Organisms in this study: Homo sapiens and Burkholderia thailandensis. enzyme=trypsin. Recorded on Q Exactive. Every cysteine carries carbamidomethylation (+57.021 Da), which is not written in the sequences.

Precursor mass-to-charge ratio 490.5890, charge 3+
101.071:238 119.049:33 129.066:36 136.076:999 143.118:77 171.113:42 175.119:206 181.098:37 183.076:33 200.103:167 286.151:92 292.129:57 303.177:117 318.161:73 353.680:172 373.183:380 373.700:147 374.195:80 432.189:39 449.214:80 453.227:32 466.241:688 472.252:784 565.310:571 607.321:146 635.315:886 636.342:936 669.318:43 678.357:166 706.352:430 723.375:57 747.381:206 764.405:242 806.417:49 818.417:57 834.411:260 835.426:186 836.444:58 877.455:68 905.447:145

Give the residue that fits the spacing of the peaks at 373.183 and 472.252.
A residue mass of 99.068, that of valine (V), matches the observed gap of 99.069.

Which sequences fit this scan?
RTDVYAQAVYQR (confident, 99%)

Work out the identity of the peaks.
immonium Q = 101.07, immonium Y = 136.08, int(AV-CO) = 143.12, int(AV) = 171.11, y1 = 175.12, int(AQ) = 200.10, y2-NH3 = 286.15, int(YQ) = 292.13, y2 = 303.18, b5(2+) = 318.16, b6(2+) = 353.68, b3 = 373.18, y6-NH3(2+) = 374.20, y3-NH3 = 449.21, b8(2+) = 453.23, y3 = 466.24, b4 = 472.25, y4 = 565.31, a5 = 607.32, b5 = 635.32, y5 = 636.34, a6 = 678.36, b6 = 706.35, y6-NH3 = 747.38, y6 = 764.41, a7 = 806.42, y7-NH3 = 818.42, b7 = 834.41, a8 = 877.46, b8 = 905.45

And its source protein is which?
Gram-negative porin family protein (C7S16_4440, A0AAW9CL64, Burkholderia thailandensis), residues 328 to 339.

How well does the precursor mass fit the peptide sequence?
Theoretical m/z 490.5880; mass error +2.0 ppm.